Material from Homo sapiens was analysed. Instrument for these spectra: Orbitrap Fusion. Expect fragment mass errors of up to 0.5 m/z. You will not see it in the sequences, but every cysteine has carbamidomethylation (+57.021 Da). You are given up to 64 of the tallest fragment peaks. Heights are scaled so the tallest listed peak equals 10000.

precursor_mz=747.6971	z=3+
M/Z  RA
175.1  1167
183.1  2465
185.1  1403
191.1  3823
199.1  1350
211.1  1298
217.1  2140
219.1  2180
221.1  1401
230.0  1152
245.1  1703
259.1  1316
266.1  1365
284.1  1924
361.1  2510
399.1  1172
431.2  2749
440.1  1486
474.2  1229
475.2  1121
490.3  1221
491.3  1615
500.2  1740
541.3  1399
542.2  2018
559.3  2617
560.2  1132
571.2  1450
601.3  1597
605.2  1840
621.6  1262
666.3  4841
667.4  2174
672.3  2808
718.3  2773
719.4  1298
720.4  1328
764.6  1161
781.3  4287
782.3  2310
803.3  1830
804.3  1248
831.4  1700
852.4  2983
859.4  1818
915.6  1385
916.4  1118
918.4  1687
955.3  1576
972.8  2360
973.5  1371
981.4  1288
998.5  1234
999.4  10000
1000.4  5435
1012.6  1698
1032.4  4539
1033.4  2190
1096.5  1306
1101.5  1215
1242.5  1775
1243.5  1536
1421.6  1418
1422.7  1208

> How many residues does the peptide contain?
18 residues.

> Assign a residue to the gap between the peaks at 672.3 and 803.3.
The separation is 131.0, consistent with methionine (M) at residue mass 131.0.

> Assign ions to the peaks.
191.1	a2+
219.1	b2+
284.1	y2+
431.2	y3+
500.2	b8++
542.2	y4-NH3+
559.3	y4+
560.2	y4+ isotope
601.3	b5+
605.2	b10++
672.3	y5+
803.3	y6+
918.4	y7+
981.4	b8-H2O+
999.4	b8+
1000.4	b8+ isotope
1032.4	y8+
1033.4	y8+ isotope
1096.5	b9+
1242.5	y10+
1243.5	y10+ isotope
1421.6	b12-NH3+
1422.7	b12-NH3+ isotope

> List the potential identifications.
FADTR(+10)PWDPLNDMIQFEK(+8) (confident, 99%)

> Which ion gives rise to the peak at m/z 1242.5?
Peak at m/z 1242.5, assigned y10+: the last 10 residues (PLNDMIQFEK), charge 1+.

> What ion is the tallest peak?
m/z 999.4 is labelled b8+, which refers to the first 8 residues (FADTRPWD), charge 1+.

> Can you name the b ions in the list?
b2, b5, b8, b9 and b10.